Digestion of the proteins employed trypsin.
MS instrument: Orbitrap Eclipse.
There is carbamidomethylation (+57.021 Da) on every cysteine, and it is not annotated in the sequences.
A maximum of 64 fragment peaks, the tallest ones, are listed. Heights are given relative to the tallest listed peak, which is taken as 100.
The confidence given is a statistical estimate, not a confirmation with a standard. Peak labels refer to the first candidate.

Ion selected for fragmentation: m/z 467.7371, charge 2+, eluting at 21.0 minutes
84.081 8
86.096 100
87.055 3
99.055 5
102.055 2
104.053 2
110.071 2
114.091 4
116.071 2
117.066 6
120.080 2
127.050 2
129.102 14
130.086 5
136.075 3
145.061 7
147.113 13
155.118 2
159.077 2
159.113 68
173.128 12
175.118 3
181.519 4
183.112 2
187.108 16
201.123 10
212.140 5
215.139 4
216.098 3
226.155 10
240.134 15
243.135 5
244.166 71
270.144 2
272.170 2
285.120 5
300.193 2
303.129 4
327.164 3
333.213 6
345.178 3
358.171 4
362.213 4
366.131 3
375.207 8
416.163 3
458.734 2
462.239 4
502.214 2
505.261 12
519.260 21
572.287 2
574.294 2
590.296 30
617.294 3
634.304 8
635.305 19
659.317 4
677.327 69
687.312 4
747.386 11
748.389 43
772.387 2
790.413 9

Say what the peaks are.
84.081 -> imm. K-NH3; 86.096 -> imm. L/I; 104.053 -> imm. M; 117.066 -> a2; 127.050 -> b2-H2O; 129.102 -> y1-H2O; 130.086 -> y1-NH3; 145.061 -> b2; 147.113 -> y1; 159.077 -> internal-SA; 173.128 -> internal-SL-CO; 183.112 -> internal-SL-H2O; 201.123 -> internal-SL; 216.098 -> internal-SAG; 226.155 -> y2-H2O; 240.134 -> b3-H2O; 244.166 -> y2; 303.129 -> internal-SAGS; 327.164 -> b4-H2O; 345.178 -> b4; 375.207 -> y3; 458.734 -> p-H2O^2+; 462.239 -> y4; 519.260 -> y5; 572.287 -> y6-H2O; 590.296 -> y6; 659.317 -> y7-H2O; 677.327 -> y7; 790.413 -> y8

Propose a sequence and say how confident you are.
GSLSAGSMPK (99%)
Apparently also in the isolation window: SVLEGDSVK [z=2] - 187.108 -> b2; 300.193 -> b3; 333.213 -> y3; 505.261 -> y5; 634.304 -> y6; 747.386 -> y7